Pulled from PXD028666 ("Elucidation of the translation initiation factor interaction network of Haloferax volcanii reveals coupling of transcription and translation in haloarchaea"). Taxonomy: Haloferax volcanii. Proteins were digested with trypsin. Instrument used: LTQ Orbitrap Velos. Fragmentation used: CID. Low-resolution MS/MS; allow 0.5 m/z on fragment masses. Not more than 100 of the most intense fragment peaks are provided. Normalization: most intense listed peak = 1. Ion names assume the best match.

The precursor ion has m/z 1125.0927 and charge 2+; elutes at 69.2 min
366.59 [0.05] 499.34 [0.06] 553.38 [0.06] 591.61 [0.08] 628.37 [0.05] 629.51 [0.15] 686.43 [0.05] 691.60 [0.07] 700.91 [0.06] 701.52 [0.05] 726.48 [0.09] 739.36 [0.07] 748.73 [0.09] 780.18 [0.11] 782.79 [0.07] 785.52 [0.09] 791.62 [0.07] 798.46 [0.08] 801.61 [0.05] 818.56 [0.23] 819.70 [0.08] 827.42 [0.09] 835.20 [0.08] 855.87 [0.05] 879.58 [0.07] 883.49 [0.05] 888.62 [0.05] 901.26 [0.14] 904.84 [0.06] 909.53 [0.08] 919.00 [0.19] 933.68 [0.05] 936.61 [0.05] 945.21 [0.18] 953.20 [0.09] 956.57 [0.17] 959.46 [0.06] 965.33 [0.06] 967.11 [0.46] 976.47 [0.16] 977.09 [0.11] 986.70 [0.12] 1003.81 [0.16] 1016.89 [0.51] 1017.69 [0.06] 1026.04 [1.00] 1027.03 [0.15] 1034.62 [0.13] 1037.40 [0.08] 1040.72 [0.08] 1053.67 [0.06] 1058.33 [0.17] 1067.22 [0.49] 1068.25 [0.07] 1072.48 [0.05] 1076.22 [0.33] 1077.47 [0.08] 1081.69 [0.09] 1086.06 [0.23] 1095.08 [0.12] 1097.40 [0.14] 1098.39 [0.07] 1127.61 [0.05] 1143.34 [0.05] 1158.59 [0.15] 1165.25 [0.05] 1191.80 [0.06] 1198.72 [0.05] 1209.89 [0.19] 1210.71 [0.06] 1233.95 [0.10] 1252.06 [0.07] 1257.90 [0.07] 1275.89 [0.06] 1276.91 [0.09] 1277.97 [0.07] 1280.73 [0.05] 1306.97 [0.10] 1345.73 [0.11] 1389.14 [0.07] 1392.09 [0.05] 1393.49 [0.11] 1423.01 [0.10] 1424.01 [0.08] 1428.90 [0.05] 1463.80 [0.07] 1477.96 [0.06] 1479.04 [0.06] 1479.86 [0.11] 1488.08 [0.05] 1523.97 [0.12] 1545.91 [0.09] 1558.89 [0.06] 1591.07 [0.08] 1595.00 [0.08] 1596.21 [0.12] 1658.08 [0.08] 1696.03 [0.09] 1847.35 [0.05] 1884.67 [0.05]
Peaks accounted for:
818.56: y8
933.68: y9 +D
1034.62: y10 +T
1275.89: y12 +KI
1423.01: y13 +F
1523.97: y14 +T
1595.00: y15 +A
1696.03: y16 +T
977.09: y19²⁺ +AGE
726.48: b8
827.42: b9 +T
801.61: y8-NH3
1257.90: y12-H2O
629.51: y12-H2O²⁺
1016.89: y20-H2O²⁺
956.57: b10-H2O
1198.72: b12-NH3
819.70: y8 isotope
1424.01: y13 isotope
First choice: AKPAGETATFKITDRGLSATDV
Match confidence: good
Close rivals: none found
Mods: none
Chemical formula: C97H161N27O34
Precursor mass error: +0.4 ppm
Bond coverage: 9 of 21
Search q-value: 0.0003
Source protein: DNA repair and recombination protein RadB (radB, A0A6C0UUY7)
Residues: 208-229
Taxon: Haloferax volcanii
Observed mass: 2248.171 Da
Residues whose order the peaks leave open: A1-P3, A4-E6, K11-I12, R15-V22